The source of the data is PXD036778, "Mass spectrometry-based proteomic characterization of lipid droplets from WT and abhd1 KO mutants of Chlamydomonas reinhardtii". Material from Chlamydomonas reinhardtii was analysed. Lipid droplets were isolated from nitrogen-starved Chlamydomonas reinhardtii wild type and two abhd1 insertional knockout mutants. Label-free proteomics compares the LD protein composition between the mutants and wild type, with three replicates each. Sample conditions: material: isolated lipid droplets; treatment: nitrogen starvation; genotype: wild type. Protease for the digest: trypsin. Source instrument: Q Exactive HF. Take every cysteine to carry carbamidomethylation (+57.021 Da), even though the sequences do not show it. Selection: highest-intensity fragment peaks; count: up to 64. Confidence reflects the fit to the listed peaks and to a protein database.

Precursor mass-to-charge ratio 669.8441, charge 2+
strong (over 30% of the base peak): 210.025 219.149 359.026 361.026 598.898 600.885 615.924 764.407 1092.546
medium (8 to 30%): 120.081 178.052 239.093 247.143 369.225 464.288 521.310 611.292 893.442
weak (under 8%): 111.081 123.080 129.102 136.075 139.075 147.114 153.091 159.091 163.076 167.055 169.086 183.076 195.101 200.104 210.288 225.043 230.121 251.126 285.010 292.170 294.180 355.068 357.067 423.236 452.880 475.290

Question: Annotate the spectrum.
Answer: 147.114 y1, 294.180 y2, 464.288 y4, 521.310 y5, 764.407 y7, 893.442 y8, 1092.546 y10, 247.143 b2, 129.102 y1-H2O, 219.149 a2, 120.081 imm. F, 159.091 imm. W

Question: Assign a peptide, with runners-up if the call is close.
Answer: FVAQEGWGGLFK
Confidence: confident

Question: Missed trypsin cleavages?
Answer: No missed cleavages.